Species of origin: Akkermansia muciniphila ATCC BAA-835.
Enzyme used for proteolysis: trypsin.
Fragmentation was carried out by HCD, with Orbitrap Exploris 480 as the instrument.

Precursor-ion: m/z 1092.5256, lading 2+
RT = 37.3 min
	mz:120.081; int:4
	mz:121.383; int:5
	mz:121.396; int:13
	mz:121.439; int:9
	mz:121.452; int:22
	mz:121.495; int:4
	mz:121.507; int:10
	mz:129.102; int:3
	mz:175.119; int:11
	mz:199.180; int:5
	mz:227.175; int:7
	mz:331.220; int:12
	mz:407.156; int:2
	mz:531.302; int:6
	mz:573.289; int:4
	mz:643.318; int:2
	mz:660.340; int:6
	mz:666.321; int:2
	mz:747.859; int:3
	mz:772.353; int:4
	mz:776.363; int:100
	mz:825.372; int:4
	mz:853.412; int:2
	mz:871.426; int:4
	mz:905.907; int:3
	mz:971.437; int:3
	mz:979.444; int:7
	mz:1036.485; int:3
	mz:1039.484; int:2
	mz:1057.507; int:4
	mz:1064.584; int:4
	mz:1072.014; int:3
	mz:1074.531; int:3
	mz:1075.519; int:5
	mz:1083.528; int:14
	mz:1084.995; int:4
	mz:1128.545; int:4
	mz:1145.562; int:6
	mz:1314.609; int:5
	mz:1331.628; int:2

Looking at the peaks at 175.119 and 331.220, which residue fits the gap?
The interval measures 156.101 and matches arginine (R), residue mass 156.101.

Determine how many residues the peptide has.
19 residues long.

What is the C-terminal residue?
R, that is, arginine.

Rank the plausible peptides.
ILFSGDGYGEAWVEEAERR, 99%

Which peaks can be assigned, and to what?
* 120.081 = imm. F
* 175.119 = y1+
* 199.180 = a2+
* 227.175 = b2+
* 331.220 = y2+
* 407.156 = FSGD internal
* 531.302 = y4+
* 573.289 = y9++
* 643.318 = y5-NH3+
* 660.340 = y5+
* 666.321 = y11++
* 747.859 = y12++
* 772.353 = y6-NH3+
* 776.363 = y13++
* 825.372 = y14-NH3++
* 853.412 = b8+
* 871.426 = y7-NH3+
* 905.907 = y16++
* 979.444 = y17++
* 1039.484 = b10+
* 1057.507 = y8-NH3+
* 1074.531 = y8+
* 1083.528 = prec-H2O++
* 1128.545 = y9-NH3+
* 1145.562 = y9+
* 1314.609 = y11-NH3+
* 1331.628 = y11+

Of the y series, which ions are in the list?
y1, y2, y4, y5, y8, y9, y11, y12, y13, y16 and y17.

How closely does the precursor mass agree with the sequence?
Since the calculated m/z is 1092.5214, the error works out to +3.8 ppm.

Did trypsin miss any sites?
The enzyme failed to cut after R18, giving a count of 1.

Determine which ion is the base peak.
m/z 776.363 is due to y13++, that is, the last 13 residues (GYGEAWVEEAERR), charge 2+.